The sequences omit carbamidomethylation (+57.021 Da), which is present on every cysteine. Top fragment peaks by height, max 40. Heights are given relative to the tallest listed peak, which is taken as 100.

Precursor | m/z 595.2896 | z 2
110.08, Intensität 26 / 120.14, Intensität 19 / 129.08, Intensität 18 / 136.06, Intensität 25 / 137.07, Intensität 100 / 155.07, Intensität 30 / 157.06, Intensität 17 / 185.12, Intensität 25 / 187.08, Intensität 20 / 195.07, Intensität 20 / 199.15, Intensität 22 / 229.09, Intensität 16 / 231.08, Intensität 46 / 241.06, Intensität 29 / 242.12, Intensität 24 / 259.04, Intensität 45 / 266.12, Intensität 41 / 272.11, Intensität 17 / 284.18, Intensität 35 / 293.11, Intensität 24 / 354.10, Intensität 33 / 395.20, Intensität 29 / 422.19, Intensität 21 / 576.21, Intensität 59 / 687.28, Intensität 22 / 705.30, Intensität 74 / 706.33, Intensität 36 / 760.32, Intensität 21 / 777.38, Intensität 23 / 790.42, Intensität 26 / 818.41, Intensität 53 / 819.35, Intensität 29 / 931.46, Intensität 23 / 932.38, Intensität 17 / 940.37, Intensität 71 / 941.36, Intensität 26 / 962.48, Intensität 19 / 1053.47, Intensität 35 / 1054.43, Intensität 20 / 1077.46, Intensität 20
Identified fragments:
155.07	y1+
284.18	y2+
576.21	y4+
705.30	y5+
818.41	y6+
931.46	y7+
259.04	b2+
777.38	b6+
137.07	y1-H2O+
266.12	y2-H2O+
395.20	y3-H2O+
687.28	y5-H2O+
241.06	b2-H2O+
354.10	b3-H2O+
231.08	a2+
136.06	immonium Y
706.33	y5+ isotope
819.35	y6+ isotope
932.38	y7+ isotope
Shortlist:
1. EELLEYEEK(+8) (confidence 99%)
Formula: C46[13C]6H80N8[15N]2O21
Calculated monoisotopic mass: 1188.5641 Da
Mass error: +0.4 ppm
Intensity explained: 60%
Bond coverage: 7 of 8
Neutral mass: 1188.565 Da
Residues the ladder does not order: none

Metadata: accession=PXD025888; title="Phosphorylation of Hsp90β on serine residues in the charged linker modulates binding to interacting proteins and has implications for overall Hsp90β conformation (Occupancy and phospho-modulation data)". The sample derives from Homo sapiens. The instrument was Orbitrap Fusion. Fragments were measured at unit resolution, so match them within 0.5 m/z.